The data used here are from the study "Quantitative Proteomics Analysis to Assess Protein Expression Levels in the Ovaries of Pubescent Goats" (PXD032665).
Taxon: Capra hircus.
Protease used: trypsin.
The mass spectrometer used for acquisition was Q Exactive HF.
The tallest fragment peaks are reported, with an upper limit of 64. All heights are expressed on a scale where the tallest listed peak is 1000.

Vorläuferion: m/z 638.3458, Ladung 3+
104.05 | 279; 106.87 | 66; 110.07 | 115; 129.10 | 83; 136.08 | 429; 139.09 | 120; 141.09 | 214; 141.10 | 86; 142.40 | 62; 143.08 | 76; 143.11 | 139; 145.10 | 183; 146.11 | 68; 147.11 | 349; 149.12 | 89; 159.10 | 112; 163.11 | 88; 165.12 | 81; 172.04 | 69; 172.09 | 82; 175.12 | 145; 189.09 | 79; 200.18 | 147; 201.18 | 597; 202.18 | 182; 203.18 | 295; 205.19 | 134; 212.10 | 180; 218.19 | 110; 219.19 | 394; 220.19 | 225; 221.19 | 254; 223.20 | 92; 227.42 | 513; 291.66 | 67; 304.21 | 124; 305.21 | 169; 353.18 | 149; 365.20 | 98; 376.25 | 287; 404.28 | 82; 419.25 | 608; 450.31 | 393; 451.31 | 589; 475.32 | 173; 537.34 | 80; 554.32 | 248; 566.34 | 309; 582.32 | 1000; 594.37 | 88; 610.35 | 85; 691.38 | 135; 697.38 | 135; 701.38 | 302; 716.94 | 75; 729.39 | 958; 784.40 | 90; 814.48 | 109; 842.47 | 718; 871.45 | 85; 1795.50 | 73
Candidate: (+304.21)-NYFLLSSSMDK(+304.21) [0.99]
Monoisotopic mass: 1912.0226 Da; Precursor error: -3.6 ppm; Intensity explained: 44%; Bonds covered: 9 of 10; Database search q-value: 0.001; Precursor neutral mass: 1912.016 Da; Residues whose order the peaks leave open: L5-S6
Fragment ions: 104.05 -> imm M, 136.08 -> imm Y, 305.21 -> whole tag, 419.25 -> b1, 451.31 -> y1, 554.32 -> a2, 566.34 -> y2, 582.32 -> b2, 697.38 -> y3, 701.38 -> a3, 729.39 -> b3, 784.40 -> y4, 842.47 -> b4, 871.45 -> y5